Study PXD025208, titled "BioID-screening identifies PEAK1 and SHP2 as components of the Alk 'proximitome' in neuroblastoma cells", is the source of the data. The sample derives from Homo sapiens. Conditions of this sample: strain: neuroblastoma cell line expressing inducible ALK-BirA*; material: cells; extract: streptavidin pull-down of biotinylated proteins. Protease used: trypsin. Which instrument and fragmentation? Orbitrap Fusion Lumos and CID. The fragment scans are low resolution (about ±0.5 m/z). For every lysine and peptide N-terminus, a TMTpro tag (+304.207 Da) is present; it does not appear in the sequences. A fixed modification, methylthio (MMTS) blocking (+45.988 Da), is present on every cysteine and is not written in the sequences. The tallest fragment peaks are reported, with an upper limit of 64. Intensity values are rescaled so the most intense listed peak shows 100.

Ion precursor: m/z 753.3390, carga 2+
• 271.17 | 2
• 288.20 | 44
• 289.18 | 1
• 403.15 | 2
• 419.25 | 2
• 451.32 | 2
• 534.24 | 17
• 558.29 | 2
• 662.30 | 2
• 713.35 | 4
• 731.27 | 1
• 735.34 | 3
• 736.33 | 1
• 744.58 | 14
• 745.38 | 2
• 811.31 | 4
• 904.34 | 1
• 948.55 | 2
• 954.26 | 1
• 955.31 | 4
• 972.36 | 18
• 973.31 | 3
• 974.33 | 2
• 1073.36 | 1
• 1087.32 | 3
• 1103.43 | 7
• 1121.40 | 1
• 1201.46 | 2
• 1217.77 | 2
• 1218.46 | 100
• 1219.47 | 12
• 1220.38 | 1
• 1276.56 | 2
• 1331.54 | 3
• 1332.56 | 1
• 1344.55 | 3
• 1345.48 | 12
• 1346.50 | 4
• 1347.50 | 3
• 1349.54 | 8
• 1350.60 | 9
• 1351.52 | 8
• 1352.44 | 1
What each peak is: 288.20 y2 | 403.15 y3 | 972.36 y7 | 1087.32 y8 | 419.25 b1 | 534.24 b2 | 662.30 b3 | 811.31 b4 | 974.33 b5 | 1103.43 b6 | 1218.46 b7 | 1331.54 b8 | 271.17 y2-NH3 | 955.31 y7-NH3 | 1201.46 b7-NH3 | 744.58 prec-H2O^2 | 973.31 y7 M+1 | 1219.47 b7 M+1 | 1332.56 b8 M+1
Top candidate: NDQCYEDIR
Conf.: 99%
Modifications: only the fixed ones | Elemental formula: C55[13C]7H97N15[15N]2O22S2 | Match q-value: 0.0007 | Taxon: Homo sapiens | Stretches of unproven order: none